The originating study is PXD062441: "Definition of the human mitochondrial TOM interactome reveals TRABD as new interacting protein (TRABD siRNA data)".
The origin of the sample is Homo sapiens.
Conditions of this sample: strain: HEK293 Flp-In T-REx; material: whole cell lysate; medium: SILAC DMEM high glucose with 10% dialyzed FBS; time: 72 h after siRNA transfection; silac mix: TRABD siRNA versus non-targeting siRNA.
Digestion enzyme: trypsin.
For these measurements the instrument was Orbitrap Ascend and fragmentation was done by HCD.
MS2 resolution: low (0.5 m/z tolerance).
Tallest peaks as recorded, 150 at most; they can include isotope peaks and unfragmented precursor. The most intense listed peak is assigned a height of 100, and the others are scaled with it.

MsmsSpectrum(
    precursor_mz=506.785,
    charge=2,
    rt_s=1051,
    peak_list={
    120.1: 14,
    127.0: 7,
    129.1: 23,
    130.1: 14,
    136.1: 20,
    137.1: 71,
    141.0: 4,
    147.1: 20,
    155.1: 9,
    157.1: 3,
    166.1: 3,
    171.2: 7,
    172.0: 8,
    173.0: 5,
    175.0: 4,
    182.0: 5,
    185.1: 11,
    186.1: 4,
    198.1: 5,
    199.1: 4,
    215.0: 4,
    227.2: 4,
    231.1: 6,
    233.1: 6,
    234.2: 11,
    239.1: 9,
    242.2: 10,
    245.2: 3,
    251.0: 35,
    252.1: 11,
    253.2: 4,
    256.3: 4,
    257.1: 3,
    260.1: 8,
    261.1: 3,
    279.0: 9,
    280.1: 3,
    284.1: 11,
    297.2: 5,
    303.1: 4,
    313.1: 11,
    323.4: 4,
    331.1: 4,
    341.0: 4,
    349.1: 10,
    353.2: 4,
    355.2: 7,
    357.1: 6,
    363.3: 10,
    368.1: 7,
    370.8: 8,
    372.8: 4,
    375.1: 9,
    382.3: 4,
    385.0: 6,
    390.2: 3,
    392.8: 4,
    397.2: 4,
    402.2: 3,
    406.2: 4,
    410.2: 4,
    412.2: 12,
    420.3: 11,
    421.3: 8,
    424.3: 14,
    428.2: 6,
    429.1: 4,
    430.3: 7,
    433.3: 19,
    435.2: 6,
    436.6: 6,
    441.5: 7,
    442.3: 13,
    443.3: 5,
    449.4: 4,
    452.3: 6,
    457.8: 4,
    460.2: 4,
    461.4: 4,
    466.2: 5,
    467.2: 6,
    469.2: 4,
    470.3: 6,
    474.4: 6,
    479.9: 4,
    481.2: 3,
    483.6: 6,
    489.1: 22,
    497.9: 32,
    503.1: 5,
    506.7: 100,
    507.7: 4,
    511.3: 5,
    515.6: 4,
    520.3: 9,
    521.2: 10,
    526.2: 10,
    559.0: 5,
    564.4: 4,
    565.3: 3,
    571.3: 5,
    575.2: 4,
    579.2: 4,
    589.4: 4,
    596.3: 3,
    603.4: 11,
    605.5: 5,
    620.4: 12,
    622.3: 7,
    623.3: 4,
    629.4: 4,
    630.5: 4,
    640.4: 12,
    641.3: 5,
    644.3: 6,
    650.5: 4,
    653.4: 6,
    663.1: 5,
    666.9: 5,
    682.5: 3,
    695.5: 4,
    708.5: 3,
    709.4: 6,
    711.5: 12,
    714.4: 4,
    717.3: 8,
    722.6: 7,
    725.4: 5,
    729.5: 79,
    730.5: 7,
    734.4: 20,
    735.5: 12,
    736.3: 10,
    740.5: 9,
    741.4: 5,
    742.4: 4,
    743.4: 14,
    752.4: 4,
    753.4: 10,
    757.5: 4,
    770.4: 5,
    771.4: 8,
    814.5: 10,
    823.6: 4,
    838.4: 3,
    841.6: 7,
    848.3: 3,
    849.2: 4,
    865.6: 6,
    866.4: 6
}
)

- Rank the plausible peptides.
  FK(+8)GTESISK(+8) [99%]

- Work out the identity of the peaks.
  * 137.1 = y1-H2O
* 155.1 = y1
* 242.2 = y2
* 256.3 = a2
* 284.1 = b2
* 313.1 = a3
* 355.2 = y3
* 442.3 = y4 or b4
* 497.9 = precursor-H2O++
* 640.4 = b6-H2O
* 729.5 = y7
* 730.5 = y7 isotope
* 753.4 = b7-H2O
* 771.4 = b7
* 865.6 = y8

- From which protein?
  Peptidyl-prolyl cis-trans isomerase FKBP3 (FKBP3, Q00688), residues 72 to 80.

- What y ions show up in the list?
  y1, y2, y3, y7 and y8.

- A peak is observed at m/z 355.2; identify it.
  That's y3 at m/z 355.2, in other words the last 3 residues (ISK), charge 1+.